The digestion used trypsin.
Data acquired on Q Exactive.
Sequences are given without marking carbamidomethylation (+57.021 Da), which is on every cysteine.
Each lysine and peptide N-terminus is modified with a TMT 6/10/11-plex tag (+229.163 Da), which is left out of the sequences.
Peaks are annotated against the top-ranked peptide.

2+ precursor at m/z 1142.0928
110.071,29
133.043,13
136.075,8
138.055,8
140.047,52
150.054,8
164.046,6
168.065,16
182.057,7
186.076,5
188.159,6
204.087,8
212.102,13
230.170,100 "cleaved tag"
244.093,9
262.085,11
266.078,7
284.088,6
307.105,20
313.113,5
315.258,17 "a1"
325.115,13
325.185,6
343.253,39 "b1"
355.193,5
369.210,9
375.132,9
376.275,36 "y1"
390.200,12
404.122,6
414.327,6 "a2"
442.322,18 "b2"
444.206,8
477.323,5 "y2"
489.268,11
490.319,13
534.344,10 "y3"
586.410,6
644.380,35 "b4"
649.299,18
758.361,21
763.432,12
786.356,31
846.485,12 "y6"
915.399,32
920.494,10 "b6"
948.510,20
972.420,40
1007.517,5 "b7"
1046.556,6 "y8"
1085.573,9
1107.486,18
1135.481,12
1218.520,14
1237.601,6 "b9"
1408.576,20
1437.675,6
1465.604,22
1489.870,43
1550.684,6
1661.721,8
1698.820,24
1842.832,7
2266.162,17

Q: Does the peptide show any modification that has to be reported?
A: None to report.

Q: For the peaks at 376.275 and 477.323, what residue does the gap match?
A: The separation is 101.048, consistent with threonine (T) at residue mass 101.048.

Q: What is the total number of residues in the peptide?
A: 17 residues long.

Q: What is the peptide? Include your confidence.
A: IVSDFESTEAETPNGTK
Certainty: 99%

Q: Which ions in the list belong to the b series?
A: b1, b2, b4, b6, b7 and b9.